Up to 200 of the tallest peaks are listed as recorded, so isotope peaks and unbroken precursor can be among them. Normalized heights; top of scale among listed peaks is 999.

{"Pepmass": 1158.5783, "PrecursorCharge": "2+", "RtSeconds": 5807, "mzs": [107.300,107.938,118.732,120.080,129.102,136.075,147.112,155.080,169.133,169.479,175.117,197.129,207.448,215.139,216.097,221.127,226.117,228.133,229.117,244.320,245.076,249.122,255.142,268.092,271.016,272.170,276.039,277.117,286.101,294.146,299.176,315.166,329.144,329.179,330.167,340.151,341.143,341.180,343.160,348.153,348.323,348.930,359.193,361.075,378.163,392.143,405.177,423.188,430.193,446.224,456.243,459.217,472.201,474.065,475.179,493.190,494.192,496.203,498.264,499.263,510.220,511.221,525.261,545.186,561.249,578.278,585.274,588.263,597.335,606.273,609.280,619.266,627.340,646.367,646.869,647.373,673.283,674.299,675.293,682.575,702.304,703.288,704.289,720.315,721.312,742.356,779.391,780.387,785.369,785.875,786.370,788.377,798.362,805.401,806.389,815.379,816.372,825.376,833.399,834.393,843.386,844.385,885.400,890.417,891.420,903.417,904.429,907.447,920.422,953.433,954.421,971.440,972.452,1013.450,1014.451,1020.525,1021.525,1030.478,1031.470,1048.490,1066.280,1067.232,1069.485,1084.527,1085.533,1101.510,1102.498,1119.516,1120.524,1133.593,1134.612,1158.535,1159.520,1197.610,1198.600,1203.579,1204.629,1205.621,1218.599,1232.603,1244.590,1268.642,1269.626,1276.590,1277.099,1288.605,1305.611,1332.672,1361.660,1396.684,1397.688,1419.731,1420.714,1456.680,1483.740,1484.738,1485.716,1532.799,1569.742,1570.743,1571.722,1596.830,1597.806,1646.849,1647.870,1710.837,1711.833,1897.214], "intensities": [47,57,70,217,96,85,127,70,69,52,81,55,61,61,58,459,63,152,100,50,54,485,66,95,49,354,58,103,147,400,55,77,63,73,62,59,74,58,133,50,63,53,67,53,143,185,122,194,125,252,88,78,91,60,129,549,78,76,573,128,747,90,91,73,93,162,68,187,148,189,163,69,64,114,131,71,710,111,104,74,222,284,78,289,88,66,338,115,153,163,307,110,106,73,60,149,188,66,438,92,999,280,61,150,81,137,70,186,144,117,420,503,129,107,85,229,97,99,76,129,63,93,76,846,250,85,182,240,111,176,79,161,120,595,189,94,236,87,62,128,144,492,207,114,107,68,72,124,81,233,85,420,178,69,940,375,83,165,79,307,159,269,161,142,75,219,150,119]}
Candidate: TFEDLNLSQALLQGLYSEM(+15.99)K [99%]
Chemical formula: C102H162N24O35S
Monoisotopic mass: 2315.1355 Da
Error: +2.8 ppm
Explained intensity: 62%
Cleavages seen: 18 of 19
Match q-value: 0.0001
Protein match: RNA helicase (AXG93_1923s1700, A0A176VDJ7)
Protein positions: 145-164
Species: Marchantia polymorpha
Precursor neutral mass: 2315.142 Da
Matched peaks:
120.080  immonium F
129.102  y1-H2O
136.075  immonium Y
147.112  y1
216.097  internal SQ
221.127  a2
228.133  internal LN
229.117  internal DL
245.076  internal ED
249.122  b2
277.117  y2-NH3
294.146  y2
315.166  internal NLS
329.179  internal LSQ
343.160  internal DLN
359.193  y3-CH4SO
378.163  b3
392.143  internal FED
405.177  y3-H2O
423.188  y3
446.224  y4-CH4SO
456.243  internal DLNL
472.201  internal EDLN
475.179  b4-H2O
493.190  b4
494.192  b4 M+1
510.220  y4
511.221  y4 M+1
578.278  a5
588.263  b5-H2O
606.273  b5
609.280  y5-CH4SO
673.283  y5
702.304  b6-H2O
703.288  b6-NH3
704.289  b6-NH3 M+1
720.315  b6
721.312  b6 M+1
779.391  y7-CH4SO
780.387  y7-CH4SO M+1
786.370  y6
805.401  a7
816.372  b7-NH3
825.376  y7-H2O
833.399  b7
843.386  y7
844.385  y7 M+1
907.447  y8-CH4SO
920.422  b8
953.433  y8-H2O
954.421  y8-NH3
971.440  y8
972.452  y8 M+1
1020.525  y9-CH4SO
1021.525  y9-CH4SO M+1
1030.478  b9-H2O
1048.490  b9
1084.527  y9
1085.533  y9 M+1
1101.510  b10-H2O
1102.498  b10-NH3
1119.516  b10
1120.524  b10 M+1
1197.610  y10
1232.603  b11
1268.642  y11
1419.731  y13-CH4SO
1483.740  y13
1484.738  y13 M+1
1596.830  y14

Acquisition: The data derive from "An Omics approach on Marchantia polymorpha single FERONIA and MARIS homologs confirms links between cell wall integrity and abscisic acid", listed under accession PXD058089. Sample organism: Marchantia polymorpha. Recorded for this sample: run type: fraction series; material: thallus with rhizoids; pooled conditions: Tak-1, Tak-2, Mpfer-1, Mpmri-1; extract: strong cation exchange fractionation; fraction: SCX fraction 7. Protein digestion was performed with trypsin. Mass spectrometer Q Exactive Plus, fragmentation HCD.